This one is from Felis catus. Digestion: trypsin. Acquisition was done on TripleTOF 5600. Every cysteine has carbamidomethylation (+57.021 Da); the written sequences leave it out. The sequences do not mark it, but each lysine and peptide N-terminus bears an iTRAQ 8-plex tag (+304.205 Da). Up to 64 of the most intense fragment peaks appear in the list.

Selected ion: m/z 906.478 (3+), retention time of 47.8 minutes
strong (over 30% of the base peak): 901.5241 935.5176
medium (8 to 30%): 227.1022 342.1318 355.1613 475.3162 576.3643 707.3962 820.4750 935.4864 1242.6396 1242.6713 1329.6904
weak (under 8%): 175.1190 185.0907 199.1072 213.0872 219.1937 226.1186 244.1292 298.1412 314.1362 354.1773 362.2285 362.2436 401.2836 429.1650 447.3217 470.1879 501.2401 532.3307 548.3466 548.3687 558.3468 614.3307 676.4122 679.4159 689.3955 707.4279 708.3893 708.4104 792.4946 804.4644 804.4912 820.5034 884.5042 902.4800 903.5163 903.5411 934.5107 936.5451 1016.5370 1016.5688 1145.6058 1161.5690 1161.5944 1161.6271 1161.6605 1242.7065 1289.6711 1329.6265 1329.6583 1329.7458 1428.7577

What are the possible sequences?
GLTMLDPEQVSPEDPGAQFLIR
Est. probability: 0.99

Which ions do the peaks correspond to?
175.1190  y1
185.0907  int SP
199.1072  int PE-CO
213.0872  int DP
226.1186  int PGA
227.1022  int PE
314.1362  int SPE
354.1773  int PGAQ
355.1613  int PEQ
362.2285  b1
401.2836  y3
447.3217  a2
470.1879  int DPEQ
475.3162  b2
548.3466  y4
548.3687  a3
558.3468  b3-H2O
576.3643  b3
614.3307  int PGAQFL
676.4122  y5
689.3955  b4-H2O
707.3962  b4
792.4946  a5
804.4644  y7
820.5034  b5
884.5042  y8-NH3
901.5241  y8
935.5176  b6
1016.5370  y9
1145.6058  y10
1161.6271  b8
1242.6396  y11
1289.6711  b9
1329.6904  y12
1428.7577  y13

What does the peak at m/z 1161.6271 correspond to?
The ion observed at m/z 1161.6271 is b8. It represents the first 8 residues (GLTMLDPE), charge 1+.